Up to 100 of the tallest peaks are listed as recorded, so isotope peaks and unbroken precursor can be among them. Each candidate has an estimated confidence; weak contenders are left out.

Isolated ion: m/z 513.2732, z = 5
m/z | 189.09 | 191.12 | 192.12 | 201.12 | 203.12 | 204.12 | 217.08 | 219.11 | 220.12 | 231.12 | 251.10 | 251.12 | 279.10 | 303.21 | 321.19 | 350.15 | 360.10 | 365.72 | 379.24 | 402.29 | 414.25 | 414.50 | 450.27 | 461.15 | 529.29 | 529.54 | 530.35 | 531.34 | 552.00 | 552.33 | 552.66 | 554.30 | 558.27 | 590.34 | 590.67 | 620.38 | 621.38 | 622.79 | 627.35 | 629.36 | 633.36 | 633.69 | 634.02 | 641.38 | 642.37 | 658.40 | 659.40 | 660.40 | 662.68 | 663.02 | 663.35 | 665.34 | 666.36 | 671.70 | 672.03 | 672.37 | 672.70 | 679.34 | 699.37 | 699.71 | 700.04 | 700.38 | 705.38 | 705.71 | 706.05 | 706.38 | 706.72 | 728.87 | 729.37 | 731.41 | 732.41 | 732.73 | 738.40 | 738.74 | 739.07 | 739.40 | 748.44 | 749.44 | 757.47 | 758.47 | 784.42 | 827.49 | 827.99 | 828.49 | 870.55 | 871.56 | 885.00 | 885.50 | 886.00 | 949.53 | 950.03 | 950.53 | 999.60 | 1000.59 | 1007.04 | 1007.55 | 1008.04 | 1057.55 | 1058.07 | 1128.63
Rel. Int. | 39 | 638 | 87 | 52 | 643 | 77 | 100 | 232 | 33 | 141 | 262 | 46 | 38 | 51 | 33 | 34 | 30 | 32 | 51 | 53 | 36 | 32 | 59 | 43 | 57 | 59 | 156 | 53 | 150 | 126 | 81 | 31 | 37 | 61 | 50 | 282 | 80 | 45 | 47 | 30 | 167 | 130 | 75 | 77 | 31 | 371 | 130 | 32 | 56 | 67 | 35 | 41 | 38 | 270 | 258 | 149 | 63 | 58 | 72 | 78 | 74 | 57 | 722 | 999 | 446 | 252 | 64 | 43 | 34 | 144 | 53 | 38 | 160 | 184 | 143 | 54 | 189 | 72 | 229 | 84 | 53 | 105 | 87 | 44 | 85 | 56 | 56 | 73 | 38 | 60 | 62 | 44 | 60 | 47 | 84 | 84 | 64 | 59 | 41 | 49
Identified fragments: 189.09 is TD-CO internal, 191.12 is a2, 192.12 is a2 13C, 201.12 is VT internal, 203.12 is MV-CO internal, 204.12 is MV-CO internal 13C, 217.08 is TD internal, 219.11 is b2, 220.12 is b2 13C, 231.12 is MV internal, 321.19 is y5-NH3++, 350.15 is b3, 360.10 is DED internal, 379.24 is y6++, 402.29 is y3, 461.15 is TDED internal, 530.35 is y4, 531.34 is y4 13C, 552.00 is y13+++, 552.33 is y13+++ 13C, 552.66 is y13+++ 13C2, 590.34 is y14+++, 590.67 is y14+++ 13C, 633.36 is y15+++, 633.69 is y15+++ 13C, 634.02 is y15+++ 13C2, 641.38 is y5-NH3, 658.40 is y5, 659.40 is y5 13C, 660.40 is y5 13C2, 671.70 is y16+++, 672.03 is y16+++ 13C, 672.37 is y16+++ 13C2, 672.70 is y16+++ 13C3, 705.38 is y17+++, 705.71 is y17+++ 13C, 706.05 is y17+++ 13C2, 706.38 is y17+++ 13C3, 738.40 is y18+++, 738.74 is y18+++ 13C, 739.07 is y18+++ 13C2, 739.40 is y18+++ 13C3, 757.47 is y6, 758.47 is y6 13C, 827.49 is y13++, 827.99 is y13++ 13C, 828.49 is y13++ 13C2, 870.55 is y7, 885.00 is y14++, 885.50 is y14++ 13C, 886.00 is y14++ 13C2, 949.53 is y15++, 950.03 is y15++ 13C, 950.53 is y15++ 13C2, 999.60 is y8, 1000.59 is y8 13C, 1007.04 is y16++, 1007.55 is y16++ 13C, 1008.04 is y16++ 13C2, 1057.55 is y17++, 1128.63 is y9
Best hit: AFMVTDEDIRKQEELVQQVRK
Est. probability: 0.99
Modifications: none
Formula: C110H184N32O36S
Calculated monoisotopic mass: 2561.3272 Da
Mass error: +1.0 ppm
Share of listed intensity explained: 78%
Cleavages seen: 14 of 20
Neutral mass: 2561.330 Da

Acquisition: The sample was obtained from Homo sapiens. Recorded for this sample: strain: U2OS; treatment: hydroxyurea; time: 24 h; extract: His10-SUMO-2 conjugate purification (denaturing). Peptides were produced with trypsin as the protease. Acquired with HCD fragmentation.